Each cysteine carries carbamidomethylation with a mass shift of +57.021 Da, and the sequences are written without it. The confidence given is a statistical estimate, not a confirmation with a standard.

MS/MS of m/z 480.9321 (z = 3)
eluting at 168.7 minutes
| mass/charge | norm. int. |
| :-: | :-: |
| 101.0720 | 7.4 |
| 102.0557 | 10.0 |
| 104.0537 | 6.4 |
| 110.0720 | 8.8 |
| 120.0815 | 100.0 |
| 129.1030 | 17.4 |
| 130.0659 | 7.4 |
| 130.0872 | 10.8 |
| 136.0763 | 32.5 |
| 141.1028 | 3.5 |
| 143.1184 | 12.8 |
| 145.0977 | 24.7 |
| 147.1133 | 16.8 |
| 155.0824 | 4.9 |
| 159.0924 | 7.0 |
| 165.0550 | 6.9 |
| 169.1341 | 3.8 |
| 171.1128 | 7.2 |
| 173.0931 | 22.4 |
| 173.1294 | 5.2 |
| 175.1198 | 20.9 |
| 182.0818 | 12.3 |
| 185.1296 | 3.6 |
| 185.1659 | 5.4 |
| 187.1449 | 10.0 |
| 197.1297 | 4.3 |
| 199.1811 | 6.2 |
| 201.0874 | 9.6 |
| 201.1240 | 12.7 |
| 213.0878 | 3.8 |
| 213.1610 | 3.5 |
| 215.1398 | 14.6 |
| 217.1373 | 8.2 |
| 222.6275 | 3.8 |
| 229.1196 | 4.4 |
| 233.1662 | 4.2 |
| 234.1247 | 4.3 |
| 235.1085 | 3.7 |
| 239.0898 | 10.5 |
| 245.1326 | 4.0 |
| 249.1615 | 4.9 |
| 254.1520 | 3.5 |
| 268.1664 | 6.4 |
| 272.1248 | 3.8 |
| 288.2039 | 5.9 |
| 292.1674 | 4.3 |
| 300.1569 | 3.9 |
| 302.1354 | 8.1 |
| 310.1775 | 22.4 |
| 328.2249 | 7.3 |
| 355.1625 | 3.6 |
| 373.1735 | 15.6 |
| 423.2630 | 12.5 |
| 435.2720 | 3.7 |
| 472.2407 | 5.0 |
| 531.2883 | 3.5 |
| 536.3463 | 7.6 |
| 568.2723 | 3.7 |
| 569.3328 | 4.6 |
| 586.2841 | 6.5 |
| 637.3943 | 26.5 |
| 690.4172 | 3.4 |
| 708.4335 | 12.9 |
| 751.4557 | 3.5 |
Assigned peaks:
y1 +K 147.1133
y2 +Y 310.1775
y3 +L 423.2630
y4 +L 536.3463
y5 +T 637.3943
y6 +A 708.4335
b2 +TA 173.0931
b3 +E 302.1354
b4 +A 373.1735
b5 +V 472.2407
b6 +N 586.2841
y1-H2O 129.1030
y1-NH3 130.0872
y2-H2O 292.1674
y6-H2O 690.4172
b2-H2O 155.0824
b4-H2O 355.1625
b6-H2O 568.2723
a2 145.0977
int AV-CO 143.1184
int AV 171.1128
int TL-CO 187.1449
int TL-H2O 197.1297
int AE 201.0874
int TL 215.1398
int AEA 272.1248
int EAV 300.1569
int TLL 328.2249
immonium E 102.0557
immonium F 120.0815
immonium Y 136.0763
Peptide call: TAEAVNFATLLYK
Confidence: 0.99
Mods: none; Monoisotopic mass: 1439.7660 Da; Precursor error: +5.8 ppm; Matched intensity: 69%; Cleavages seen: 11 of 12; Protein match: Ankyrin-1 (ANK1, P16157); Position in protein: 1219-1231; Taxon: Homo sapiens; Neutral mass: 1439.774 Da; Order not fixed by the main ion series: T1-A2

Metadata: Origin (species): Homo sapiens. Conditions of this sample: material: colorectal tissue, microdissected cells (FFPE); clinical group: cancer. Protease for the digest: trypsin. MS2 fragmentation method: HCD.